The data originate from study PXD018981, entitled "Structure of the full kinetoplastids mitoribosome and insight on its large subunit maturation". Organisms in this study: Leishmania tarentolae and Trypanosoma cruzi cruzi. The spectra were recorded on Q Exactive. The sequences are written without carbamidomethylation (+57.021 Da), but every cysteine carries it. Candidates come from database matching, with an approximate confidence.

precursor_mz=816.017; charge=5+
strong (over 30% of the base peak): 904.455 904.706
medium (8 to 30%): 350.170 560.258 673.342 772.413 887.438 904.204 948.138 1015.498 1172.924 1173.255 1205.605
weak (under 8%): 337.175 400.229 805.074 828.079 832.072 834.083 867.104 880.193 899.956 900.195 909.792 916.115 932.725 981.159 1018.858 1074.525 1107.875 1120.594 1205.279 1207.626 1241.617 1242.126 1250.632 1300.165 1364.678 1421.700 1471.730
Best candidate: no confident match
Observed mass: 4075.049 Da